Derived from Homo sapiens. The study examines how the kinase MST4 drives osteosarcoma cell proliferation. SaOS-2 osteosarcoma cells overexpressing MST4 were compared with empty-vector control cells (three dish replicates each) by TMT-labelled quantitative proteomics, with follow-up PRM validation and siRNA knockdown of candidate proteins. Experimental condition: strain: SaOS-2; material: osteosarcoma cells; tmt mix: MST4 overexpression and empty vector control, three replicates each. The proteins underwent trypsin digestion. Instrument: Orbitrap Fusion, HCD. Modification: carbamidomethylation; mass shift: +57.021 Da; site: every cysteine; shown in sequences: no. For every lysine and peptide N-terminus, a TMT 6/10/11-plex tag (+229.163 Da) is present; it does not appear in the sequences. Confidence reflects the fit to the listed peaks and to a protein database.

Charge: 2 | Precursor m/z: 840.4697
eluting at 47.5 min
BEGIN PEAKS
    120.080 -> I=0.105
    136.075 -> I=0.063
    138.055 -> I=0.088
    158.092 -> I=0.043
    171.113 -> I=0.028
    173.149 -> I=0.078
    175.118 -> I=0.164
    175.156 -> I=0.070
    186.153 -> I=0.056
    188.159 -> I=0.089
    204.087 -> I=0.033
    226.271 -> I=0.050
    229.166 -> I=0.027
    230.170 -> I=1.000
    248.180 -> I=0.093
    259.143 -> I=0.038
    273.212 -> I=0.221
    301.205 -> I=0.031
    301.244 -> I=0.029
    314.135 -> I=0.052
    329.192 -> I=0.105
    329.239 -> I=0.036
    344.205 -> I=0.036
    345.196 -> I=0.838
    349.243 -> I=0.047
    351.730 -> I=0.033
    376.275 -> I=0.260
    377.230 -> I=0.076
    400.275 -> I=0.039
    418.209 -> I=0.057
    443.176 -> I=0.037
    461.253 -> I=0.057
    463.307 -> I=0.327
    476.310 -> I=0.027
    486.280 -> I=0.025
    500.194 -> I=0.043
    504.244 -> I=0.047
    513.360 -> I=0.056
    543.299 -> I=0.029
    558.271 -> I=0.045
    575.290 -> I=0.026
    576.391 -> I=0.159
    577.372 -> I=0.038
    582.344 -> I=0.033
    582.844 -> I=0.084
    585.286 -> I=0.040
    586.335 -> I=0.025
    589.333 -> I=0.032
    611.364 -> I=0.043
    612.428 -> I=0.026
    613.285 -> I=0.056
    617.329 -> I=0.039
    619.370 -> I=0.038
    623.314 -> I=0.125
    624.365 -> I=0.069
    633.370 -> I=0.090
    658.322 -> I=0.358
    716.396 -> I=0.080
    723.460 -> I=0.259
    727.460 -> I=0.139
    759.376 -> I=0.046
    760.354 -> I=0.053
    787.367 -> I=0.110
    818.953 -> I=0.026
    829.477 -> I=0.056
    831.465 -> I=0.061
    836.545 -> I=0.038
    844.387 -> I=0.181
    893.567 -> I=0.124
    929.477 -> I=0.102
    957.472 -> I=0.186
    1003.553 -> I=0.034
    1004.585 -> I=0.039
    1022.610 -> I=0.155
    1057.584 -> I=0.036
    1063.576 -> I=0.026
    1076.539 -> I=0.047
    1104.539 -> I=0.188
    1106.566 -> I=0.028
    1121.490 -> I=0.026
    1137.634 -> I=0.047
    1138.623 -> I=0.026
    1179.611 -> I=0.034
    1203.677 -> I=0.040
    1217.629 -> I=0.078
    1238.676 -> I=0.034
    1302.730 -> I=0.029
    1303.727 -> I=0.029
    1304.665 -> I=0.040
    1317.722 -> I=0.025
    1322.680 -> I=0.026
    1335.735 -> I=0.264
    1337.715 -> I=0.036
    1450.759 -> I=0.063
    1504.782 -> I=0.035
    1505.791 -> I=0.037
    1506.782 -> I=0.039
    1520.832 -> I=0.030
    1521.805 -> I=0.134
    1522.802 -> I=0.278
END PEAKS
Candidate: DPTDEGIFISK
Confidence: firm, 99%
Mods: only the fixed ones
Calculated mass: 1678.9183 Da
Bonds covered: 10 of 10
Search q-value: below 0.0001
Protein's organism: Homo sapiens
Observed mass: 1678.925 Da
Order not fixed by the main ion series: none
What each peak is:
230.170 cleaved tag
345.196 b1
658.322 b4
463.307 y2
1335.735 y10
376.275 y1
723.460 y4
1104.539 b8
957.472 b7
844.387 b6
576.391 y3
1022.610 y7
893.567 y6
787.367 b5
120.080 immonium F
929.477 a7
1217.629 b9
831.465 p-H2O^2
613.285 PTDEGI internal
314.135 PTD internal
1076.539 a8
1137.634 y8
759.376 a5
1304.665 b10
836.545 y5
443.176 PTDE internal
1238.676 y9
543.299 b3
171.113 GI internal
1317.722 y10-H2O